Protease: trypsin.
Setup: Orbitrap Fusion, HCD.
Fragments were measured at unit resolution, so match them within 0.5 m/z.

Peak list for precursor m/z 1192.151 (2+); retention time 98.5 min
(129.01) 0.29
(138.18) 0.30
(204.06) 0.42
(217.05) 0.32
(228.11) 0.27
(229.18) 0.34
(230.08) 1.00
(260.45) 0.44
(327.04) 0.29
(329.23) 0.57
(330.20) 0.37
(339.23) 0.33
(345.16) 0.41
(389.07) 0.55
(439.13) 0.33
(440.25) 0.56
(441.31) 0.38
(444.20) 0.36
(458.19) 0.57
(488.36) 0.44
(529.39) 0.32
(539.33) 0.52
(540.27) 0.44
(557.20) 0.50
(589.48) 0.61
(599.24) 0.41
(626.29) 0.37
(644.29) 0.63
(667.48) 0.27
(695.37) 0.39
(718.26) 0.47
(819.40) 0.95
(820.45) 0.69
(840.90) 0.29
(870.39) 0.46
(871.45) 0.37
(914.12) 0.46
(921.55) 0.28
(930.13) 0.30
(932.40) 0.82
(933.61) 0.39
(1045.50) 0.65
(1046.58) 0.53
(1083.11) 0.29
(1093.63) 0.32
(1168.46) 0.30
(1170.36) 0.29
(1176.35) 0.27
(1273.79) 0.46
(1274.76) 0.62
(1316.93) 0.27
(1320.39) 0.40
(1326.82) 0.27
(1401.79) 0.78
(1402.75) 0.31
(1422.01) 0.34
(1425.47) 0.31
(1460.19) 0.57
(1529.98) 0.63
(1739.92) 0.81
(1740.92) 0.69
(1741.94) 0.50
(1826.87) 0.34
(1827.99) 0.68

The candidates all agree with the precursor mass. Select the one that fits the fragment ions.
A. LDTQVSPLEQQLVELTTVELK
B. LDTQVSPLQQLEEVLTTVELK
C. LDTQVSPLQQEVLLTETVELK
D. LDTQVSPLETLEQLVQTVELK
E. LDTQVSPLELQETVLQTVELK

Choice C (LDTQVSPLQQEVLLTETVELK).

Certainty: 0.99
Peak identities: 819.40: y7+, 932.40: y8+, 1739.92: y15+, 1401.79: y12+, 1740.92: y15+ M+1, 1045.50: y9+, 1529.98: y13+, 644.29: b6+, 589.48: y5+, 458.19: b4+, 440.25: b4-H2O+, 389.07: y3+, 1046.58: y9+ M+1, 539.33: b5-H2O+, 557.20: b5+, 718.26: y6+, 914.12: y16++, 870.39: y15++, 1273.79: y11+, 488.36: y4+, 626.29: b6-H2O+, 229.18: b2+, 1826.87: y16+, 1402.75: y12+ M+1, 129.01: y1-H2O+